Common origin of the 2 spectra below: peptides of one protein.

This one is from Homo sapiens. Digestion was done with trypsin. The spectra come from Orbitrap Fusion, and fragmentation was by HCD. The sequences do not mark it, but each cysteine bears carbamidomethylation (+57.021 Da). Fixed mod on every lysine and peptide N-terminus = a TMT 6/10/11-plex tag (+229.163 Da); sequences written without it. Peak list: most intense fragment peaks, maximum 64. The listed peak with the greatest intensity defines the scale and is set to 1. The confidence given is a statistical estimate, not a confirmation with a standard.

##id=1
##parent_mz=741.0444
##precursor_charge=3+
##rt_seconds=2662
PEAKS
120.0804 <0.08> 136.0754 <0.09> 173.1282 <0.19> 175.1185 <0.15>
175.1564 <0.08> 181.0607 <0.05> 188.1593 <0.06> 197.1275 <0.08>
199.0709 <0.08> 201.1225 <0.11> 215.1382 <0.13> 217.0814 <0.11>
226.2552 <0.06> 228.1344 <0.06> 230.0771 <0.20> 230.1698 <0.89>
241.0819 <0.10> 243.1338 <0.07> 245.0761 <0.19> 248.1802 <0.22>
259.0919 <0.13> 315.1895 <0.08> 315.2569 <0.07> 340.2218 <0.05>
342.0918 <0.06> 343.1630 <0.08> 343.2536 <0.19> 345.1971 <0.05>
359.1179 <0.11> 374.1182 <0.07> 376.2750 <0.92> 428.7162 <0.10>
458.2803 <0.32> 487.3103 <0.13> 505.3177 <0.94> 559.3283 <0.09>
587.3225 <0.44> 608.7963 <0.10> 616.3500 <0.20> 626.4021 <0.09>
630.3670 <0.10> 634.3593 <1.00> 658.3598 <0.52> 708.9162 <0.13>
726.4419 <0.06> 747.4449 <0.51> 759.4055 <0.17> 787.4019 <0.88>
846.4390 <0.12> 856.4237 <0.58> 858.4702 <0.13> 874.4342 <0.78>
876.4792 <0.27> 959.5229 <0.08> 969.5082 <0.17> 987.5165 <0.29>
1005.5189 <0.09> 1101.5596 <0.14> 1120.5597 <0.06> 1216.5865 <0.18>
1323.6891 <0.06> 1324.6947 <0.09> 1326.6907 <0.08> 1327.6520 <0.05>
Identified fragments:
mz,ion
376.2750,y1
505.3177,y2
634.3593,y3
747.4449,y4
876.4792,y5
1005.5189,y6
1120.5597,y7
343.2536,b1
458.2803,b2
587.3225,b3
658.3598,b4
787.4019,b5
874.4342,b6
987.5165,b7
1101.5596,b8
1216.5865,b9
487.3103,y2-18
616.3500,y3-18
858.4702,y5-18
608.7963,y8-18^2
856.4237,b6-18
969.5082,b7-18
315.2569,a1
559.3283,a3
630.3670,a4
759.4055,a5
846.4390,a6
959.5229,a7
173.1282,int(SL-28)
199.0709,int(ES-18)
201.1225,int(SL)
215.1382,int(EL-28)
217.0814,int(ES)
228.1344,int(LN)
230.0771,int(ND)
241.0819,int(EE-18)
243.1338,int(EL)
245.0761,int(DE)
259.0919,int(EE)
343.1630,int(LND)
359.1179,int(NDE)
374.1182,int(DEE)
230.1698,whole tag
Possible sequences:
* IDEAESLNDEELEEK [secure]

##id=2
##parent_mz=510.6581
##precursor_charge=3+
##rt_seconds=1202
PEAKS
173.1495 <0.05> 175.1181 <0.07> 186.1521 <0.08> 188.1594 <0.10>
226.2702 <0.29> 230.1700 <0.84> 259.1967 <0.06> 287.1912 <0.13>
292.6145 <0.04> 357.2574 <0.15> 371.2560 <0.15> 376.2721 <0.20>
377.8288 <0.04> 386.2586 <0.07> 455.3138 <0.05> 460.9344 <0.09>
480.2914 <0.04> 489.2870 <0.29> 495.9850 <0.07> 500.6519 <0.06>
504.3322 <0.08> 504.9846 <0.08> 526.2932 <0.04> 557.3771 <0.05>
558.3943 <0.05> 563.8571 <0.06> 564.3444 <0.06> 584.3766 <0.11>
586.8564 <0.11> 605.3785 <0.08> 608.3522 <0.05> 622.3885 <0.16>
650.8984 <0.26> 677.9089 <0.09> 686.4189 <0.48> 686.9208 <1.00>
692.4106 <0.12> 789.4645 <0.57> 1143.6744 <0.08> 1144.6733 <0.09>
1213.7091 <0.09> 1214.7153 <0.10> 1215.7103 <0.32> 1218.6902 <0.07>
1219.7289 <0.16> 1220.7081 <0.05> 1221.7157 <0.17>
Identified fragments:
mz,ion
376.2721,y1
504.3322,y2
605.3785,y3
692.4106,y4
789.4645,y5
622.3885,y7^2
287.1912,b1
371.2560,b3^2
259.1967,a1
504.9846,precursor-17^3
230.1700,whole tag
Possible sequences:
* GPKPSTQK [secure]

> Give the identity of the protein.
SWI/SNF-related matrix-associated actin-dependent regulator of chromatin subfamily A member 5 (SMARCA5, O60264).

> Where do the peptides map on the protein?
IDEAESLNDEELEEK (820-834), GPKPSTQK (1027-1034).

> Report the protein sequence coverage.
A total of 23 of 1052 residues (2%).